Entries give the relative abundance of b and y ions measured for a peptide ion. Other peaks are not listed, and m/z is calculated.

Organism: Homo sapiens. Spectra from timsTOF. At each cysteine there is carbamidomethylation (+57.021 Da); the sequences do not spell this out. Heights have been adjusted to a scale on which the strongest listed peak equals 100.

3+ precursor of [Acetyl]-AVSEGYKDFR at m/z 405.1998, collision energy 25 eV
322.187 41 y2
389.193 69 b7^2+
437.214 37 y3
520.240 45 b9^2+
550.772 76 y9^2+
565.309 100 y4
649.283 44 b6
777.378 28 b7

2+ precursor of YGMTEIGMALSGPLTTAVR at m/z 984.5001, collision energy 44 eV
446.272 56 y4
453.180 30 b4
547.320 27 y5
582.223 100 b5
695.307 61 b6
752.328 39 b7
757.457 85 y7
814.478 58 y8
883.369 35 b8
901.510 17 y9
954.406 50 b9
1014.594 63 y10
1067.490 22 b10
1085.631 29 y11
1154.522 33 b11
1216.672 30 y12
1273.693 44 y13
1386.777 42 y14
1515.820 32 y15

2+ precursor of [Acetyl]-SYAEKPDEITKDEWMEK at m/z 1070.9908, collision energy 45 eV
293.113 100 b2
364.150 82 b3
493.193 99 b4
833.368 80 b7
1520.694 64 y12

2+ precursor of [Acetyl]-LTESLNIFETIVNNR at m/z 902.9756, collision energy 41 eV
386.192 37 b3
403.205 41 y3
473.224 36 b4
502.273 96 y4
586.308 78 b5
615.357 39 y5
700.351 26 b6
716.405 100 y6
813.435 37 b7
845.448 51 y7
960.504 58 b8
992.516 51 y8
1089.546 27 b9
1105.600 37 y9
1219.643 33 y10
1332.727 51 y11
1402.746 29 b12

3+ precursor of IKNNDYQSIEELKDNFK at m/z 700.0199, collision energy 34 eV
356.229 70 b3
438.714 82 b7^2+
585.299 42 b5
603.293 37 b10^2+
667.815 79 b11^2+
764.430 59 y6
814.894 46 y13^2+
871.915 100 y14^2+
876.421 99 b7
893.473 53 y7
928.937 82 y15^2+
976.473 59 b16^2+
1022.515 29 y8
1076.537 25 b9
1205.580 43 b10
1350.690 43 y11

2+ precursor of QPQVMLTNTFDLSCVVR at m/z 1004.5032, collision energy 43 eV
274.187 97 y2
354.177 77 b3
453.246 70 b4
533.286 62 y4
620.318 38 y5
697.370 47 b6
733.403 69 y6
798.418 52 b7
848.429 55 y7
995.498 100 y8
1013.508 71 b9
1096.546 64 y9
1210.589 60 y10
1311.636 67 y11
1555.761 69 y13

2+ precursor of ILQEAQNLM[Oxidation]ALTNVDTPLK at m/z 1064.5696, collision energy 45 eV
357.250 46 y3
458.297 100 y4
555.314 44 b5
573.324 50 y5
683.372 58 b6
786.436 37 y7
1218.640 33 y11
1331.724 20 y12
1555.815 28 b14

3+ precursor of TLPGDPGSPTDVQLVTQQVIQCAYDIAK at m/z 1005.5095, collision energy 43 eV
312.192 58 b3
331.234 46 y3
369.213 34 b4
446.261 73 y4
484.240 48 b5
484.729 100 y8^2+
581.293 23 b6
609.324 45 y5
638.314 46 b7
680.361 36 y6
718.864 60 y12^2+
725.346 26 b8
769.388 53 y13^2+
840.392 63 y7
875.464 79 y15^2+
968.451 43 y8
1038.474 49 b11
1081.535 24 y9
1137.542 26 b12
1145.591 45 y20^2+
1180.603 21 y10
1265.601 27 b13
1266.144 51 y23^2+
1308.662 27 y11
1400.695 42 y26^2+
1436.720 39 y12
1477.753 26 b15

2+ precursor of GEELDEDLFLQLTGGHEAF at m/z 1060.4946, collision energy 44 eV
316.114 49 b3
429.198 41 b4
503.225 34 y4
544.225 30 b5
560.246 24 y5
617.268 68 y6
673.268 52 b6
718.315 46 y7
788.294 44 b7
831.400 29 y8
901.379 31 b8
959.458 26 y9
1048.447 45 b9
1072.542 100 y10
1161.531 13 b10
1219.611 12 y11
1289.590 27 b11
1402.674 15 b12
1447.722 19 y13
1576.764 35 y14
1617.764 40 b15

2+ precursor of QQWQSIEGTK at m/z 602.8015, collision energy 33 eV
257.124 94 b2
305.182 84 y3
434.225 87 y4
443.204 69 b3
547.309 89 y5
634.341 100 y6
762.399 91 y7
948.479 54 y8